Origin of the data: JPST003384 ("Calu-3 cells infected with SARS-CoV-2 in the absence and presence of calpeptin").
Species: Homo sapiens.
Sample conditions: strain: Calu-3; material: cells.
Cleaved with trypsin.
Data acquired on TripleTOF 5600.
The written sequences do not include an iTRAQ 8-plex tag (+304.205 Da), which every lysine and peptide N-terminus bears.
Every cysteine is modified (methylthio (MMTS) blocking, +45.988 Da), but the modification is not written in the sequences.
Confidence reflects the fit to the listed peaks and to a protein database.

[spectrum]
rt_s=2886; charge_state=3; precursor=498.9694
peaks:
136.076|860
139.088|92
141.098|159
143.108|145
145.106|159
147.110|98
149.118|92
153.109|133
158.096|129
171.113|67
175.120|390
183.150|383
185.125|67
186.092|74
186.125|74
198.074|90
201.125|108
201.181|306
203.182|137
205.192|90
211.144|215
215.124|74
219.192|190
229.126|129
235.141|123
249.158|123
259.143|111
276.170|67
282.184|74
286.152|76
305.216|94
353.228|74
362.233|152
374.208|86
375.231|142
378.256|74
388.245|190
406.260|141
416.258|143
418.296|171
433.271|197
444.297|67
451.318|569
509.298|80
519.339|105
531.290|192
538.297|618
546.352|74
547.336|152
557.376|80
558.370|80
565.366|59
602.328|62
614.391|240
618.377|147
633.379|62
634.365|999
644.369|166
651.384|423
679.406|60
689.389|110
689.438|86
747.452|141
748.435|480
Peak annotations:
  136.08 immonium Y
  158.10 y1-NH3
  175.12 y1
  183.15 int LP-CO
  201.13 int VT
  211.14 int LP
  259.14 y2-NH3
  276.17 y2
  374.21 int PIY
  375.23 y3
  406.26 b1
  519.34 b2
  538.30 y4
  633.38 y5-H2O
  634.37 b3
  651.38 y5
  747.45 b4
  748.44 y6
Interpretation: TLDLPIYVTR, 90%
PTMs: only the fixed ones; Calculated mass: 1493.8760 Da; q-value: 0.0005; Source protein: Coatomer subunit alpha (COPA, P53621); Location: 563-572; Precursor neutral mass: 1493.886 Da; Order not fixed by the main ion series: none